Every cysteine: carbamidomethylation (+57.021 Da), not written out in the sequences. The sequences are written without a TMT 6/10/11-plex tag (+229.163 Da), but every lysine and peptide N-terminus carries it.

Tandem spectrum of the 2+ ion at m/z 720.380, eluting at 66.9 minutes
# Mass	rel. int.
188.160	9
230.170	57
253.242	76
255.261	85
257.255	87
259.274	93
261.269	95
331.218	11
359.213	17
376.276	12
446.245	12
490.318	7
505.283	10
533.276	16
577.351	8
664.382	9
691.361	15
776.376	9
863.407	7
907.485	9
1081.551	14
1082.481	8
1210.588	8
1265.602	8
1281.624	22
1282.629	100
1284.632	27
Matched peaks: y1 +K = 376.28 | y2 +N = 490.32 | y3 +S = 577.35 | y4 +S = 664.38 | y6 +WG = 907.49 | y8 +SS = 1081.55 | b1 +E = 359.21 | b2 +S = 446.25 | b3 +S = 533.28 | b5 +WG = 776.38 | b6 +S = 863.41 | a1 = 331.22 | a3 = 505.28 | intact tag = 230.17
Top hit: ESSWGSSNK (confident)
Modifications: only the fixed ones
Elemental formula: C56[13C]8H100N14[15N]2O21
Intensity explained: 24%
Backbone bonds with an ion: 7 of 8
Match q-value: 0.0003
From protein: ADP-ribosylation factor GTPase-activating protein 2/3 (MGAL_10B027354, A0A8B6GV74)
Protein positions: 392-400
Protein's organism: Mytilus galloprovincialis
Neutral mass: 1438.745 Da
Order taken from the database: W4-G5

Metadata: The sample is from Mytilus galloprovincialis. Conditions of this sample: run type: fraction series; material: gills; mixed conditions: control, solvent control (acetone) and TDCPP 10 µg/L at 7 and 28 days; extract: high pH reversed-phase peptide fraction; fraction: fraction 4. Protease for the digest: trypsin. Which instrument? LTQ Orbitrap Elite.